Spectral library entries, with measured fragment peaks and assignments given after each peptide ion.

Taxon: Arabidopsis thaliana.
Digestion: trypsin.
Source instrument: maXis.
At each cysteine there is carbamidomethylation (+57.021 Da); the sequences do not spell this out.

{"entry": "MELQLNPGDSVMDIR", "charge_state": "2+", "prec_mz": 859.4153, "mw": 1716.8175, "mass_to_charge": [261.090,288.202,328.188,340.188,371.188,374.174,385.254,391.201,427.252,469.279,470.211,485.225,487.216,498.341,502.233,534.271,539.321,569.296,586.249,587.322,590.251,597.289,599.246,607.253,611.277,614.290,615.317,626.404,633.333,684.343,685.329,705.741,709.366,712.333,714.836,720.370,729.359,740.391,797.409,815.355,828.349,840.365,849.392,849.926,851.419,856.494,857.394,857.477,861.438,861.521,866.424,931.491,932.960,937.468,940.444,954.450,989.473,997.536,1048.500,1050.502,1103.516,1169.077,1216.600,1344.655], "height": [14.9,8.7,4.1,4.8,8.4,14.1,24.9,5.2,5.3,5.5,5.3,6.3,6.5,13.4,17.0,10.1,4.6,5.4,5.5,11.4,6.3,7.3,4.8,4.0,4.0,5.0,19.1,6.4,7.5,7.6,5.5,4.1,4.3,8.6,4.3,13.9,21.3,4.2,4.0,4.6,4.1,4.3,4.9,4.1,5.2,6.8,7.4,5.1,23.2,4.6,4.0,4.7,6.7,4.4,4.7,6.2,100.0,4.5,4.6,4.0,45.3,3.9,21.0,5.6], "assignment": ["b2","y2","","","","b3","","","","int. LQLN","","","","","b4","y4","","","","a5","","","","","","","b5","","y5","","","","","b6-NH3","","y6","b6","","","","","","","","","","","","","","","","","","","","y9","","","","y10","","y11","y12"]}
Match confidence: confident